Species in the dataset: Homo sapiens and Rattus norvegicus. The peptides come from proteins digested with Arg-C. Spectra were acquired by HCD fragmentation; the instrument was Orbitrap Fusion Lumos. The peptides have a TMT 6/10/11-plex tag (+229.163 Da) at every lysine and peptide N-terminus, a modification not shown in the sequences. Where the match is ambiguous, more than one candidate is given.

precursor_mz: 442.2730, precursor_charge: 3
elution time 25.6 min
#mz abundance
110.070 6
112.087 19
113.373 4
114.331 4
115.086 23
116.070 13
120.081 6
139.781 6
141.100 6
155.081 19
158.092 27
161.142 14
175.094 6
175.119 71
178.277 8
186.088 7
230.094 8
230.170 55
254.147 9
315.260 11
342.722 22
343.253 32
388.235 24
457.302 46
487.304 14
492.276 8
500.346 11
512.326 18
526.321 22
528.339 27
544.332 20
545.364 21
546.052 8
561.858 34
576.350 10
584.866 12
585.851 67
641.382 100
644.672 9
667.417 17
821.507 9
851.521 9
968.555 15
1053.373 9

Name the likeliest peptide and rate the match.
LNARPGVGGVR - firm, 99%

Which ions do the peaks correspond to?
immonium R-NH3 = 112.09; y1-NH3 = 158.09; y1 = 175.12; internal-NA = 186.09; cleaved tag = 230.17; a1 = 315.26; b4(2+) = 342.72; b1 = 343.25; y4 = 388.24; b2 = 457.30; y5 = 487.30; a3 = 500.35; b9(2+) = 526.32; b3 = 528.34; y6 = 544.33; y7 = 641.38; b4-NH3 = 667.42

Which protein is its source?
Polymerase delta-interacting protein 3 (POLDIP3, Q9BY77, Homo sapiens), residues 21 to 31.

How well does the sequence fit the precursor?
The calculated m/z comes out at 442.2719, for an error of +2.5 ppm.

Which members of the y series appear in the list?
y1, y4, y5, y6 and y7.

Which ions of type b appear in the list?
b1, b2, b3, b4 and b9.